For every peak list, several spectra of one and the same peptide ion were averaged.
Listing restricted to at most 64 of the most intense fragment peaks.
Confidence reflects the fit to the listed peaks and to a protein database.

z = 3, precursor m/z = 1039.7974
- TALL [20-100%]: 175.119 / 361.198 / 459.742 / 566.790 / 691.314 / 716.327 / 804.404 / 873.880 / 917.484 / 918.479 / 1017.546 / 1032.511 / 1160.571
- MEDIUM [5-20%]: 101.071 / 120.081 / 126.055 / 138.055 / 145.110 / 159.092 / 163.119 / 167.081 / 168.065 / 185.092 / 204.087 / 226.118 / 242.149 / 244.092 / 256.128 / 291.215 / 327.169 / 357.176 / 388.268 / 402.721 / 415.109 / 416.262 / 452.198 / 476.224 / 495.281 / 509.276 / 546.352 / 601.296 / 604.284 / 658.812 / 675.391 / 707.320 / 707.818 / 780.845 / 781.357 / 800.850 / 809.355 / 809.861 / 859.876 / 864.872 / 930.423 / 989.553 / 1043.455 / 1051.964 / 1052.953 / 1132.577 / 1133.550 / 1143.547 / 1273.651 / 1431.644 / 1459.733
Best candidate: (+144.10)-K(+144.10)EEENVDS(+79.97)DDEGELQDLLSQDWR [99%]
Mods: an iTRAQ 4-plex tag on the N-terminus, an iTRAQ 4-plex tag on K1 and phosphorylation on S8
Molecular formula: C121[13C]6H198N33[15N]2O54P
Calculated mass: 3116.3703 Da
Protein: Zinc finger protein 830 (Znf830, Q8R1N0)
Protein positions: 335-357
Organism: Mus musculus
Residues whose order the peaks leave open: K1-E2, S8-E13
Annotated peaks: 361.198 [y2]; 691.314 [y5]; 918.479 [b5]; 716.327 [b10-H3PO4 2+]; 1032.511 [y8]; 459.742 [b5 2+]; 873.880 [b13-H3PO4 2+]; 917.484 [y7]; 1160.571 [y9]; 1017.546 [b6]; 175.119 [y1]; 566.790 [b7 2+]; 658.812 [b9-H3PO4 2+]; 509.276 [b6 2+]; 780.845 [b11-H3PO4 2+]; 675.391 [b3]; 1273.651 [y10]; 809.861 [b12-H3PO4 2+ 13C]; 1051.964 [b16-H3PO4 2+]; 604.284 [y4]; 809.355 [b12-H3PO4 2+]; 145.110 [tag ion]; 476.224 [y3]; 357.176 [int(LQD)]; 1132.577 [b7]; 1143.547 [y9-NH3]; 781.357 [b11-H3PO4 2+ 13C]; 930.423 [b14-H3PO4 2+]; 244.092 [int(EN)]; 101.071 [Q immonium]; 242.149 [int(LQ)]; 989.553 [a6]; 546.352 [b2]; 601.296 [b8-H3PO4 2+]; 402.721 [b4 2+]; 159.092 [W immonium]; 1431.644 [b10-H3PO4]

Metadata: The biological material was derived from Mus musculus. Fragmentation: HCD.